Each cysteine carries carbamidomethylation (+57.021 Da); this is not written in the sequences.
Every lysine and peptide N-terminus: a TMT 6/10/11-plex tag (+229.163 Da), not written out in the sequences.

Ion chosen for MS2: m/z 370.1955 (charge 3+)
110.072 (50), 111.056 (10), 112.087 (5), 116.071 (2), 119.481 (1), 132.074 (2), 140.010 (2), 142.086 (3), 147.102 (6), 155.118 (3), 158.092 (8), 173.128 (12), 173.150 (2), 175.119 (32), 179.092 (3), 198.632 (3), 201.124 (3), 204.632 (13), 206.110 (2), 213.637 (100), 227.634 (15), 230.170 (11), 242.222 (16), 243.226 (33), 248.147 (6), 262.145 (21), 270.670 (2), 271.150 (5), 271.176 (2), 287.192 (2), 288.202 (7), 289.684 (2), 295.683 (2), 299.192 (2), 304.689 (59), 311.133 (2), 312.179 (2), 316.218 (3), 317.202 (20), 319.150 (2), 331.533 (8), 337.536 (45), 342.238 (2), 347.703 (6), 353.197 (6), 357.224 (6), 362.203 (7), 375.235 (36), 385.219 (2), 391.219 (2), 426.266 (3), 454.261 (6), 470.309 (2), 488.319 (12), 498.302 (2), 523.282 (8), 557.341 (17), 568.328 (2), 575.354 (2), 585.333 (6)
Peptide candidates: {"SHS(+79.97)LSIR": "99%"}
Modified residues: phosphorylation on S3; Chemical formula: C41[13C]4H79N13[15N]O16P; Calculated mass: 1107.5641 Da; Precursor mass error: +0.5 ppm; Matched intensity: 51%; Bond coverage: 6 of 6; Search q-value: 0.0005; Protein: WD repeat-containing protein 37 (Wdr37, Q8CBE3); Location: 20-26; Neutral mass: 1107.565 Da
Fragment assignments:
110.072 50 imm(H)
111.056 10 unknown
112.087 5 imm(R-NH3)
116.071 2 unknown
119.481 1 unknown
132.074 2 unknown
140.010 2 unknown
142.086 3 unknown
147.102 6 unknown
155.118 3 unknown
158.092 8 y1-NH3+
173.128 12 internal LS-CO
173.150 2 unknown
175.119 32 y1+
179.092 3 unknown
198.632 3 unknown
201.124 3 internal LS
204.632 13 unknown
206.110 2 unknown
213.637 100 unknown
227.634 15 b2++
230.170 11 tag ion
242.222 16 unknown
243.226 33 unknown
248.147 6 unknown
262.145 21 b3-H3PO4++
270.670 2 unknown
271.150 5 unknown
271.176 2 y2-NH3+
287.192 2 unknown
288.202 7 y2+
289.684 2 unknown
295.683 2 unknown
299.192 2 unknown
304.689 59 unknown
311.133 2 b3++
312.179 2 unknown
316.218 3 unknown
317.202 20 b1+
319.150 2 unknown
331.533 8 unknown
337.536 45 parent-H3PO4+++
342.238 2 unknown
347.703 6 y6-H3PO4++
353.197 6 unknown
357.224 6 y3-H2O+
362.203 7 b5-H3PO4++
375.235 36 y3+
385.219 2 unknown
391.219 2 unknown
426.266 3 a2+
454.261 6 b2+
470.309 2 y4-H2O+
488.319 12 y4+
498.302 2 unknown
523.282 8 b3-H3PO4+
557.341 17 y5-H3PO4+
568.328 2 unknown
575.354 2 unknown
585.333 6 unknown

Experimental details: Sample species: Mus musculus. Conditions of this sample: method: TMT labelled, phosphopeptide enrichment, LC-MS/MS. The peptides result from digestion with trypsin. Fragmentation was done with HCD.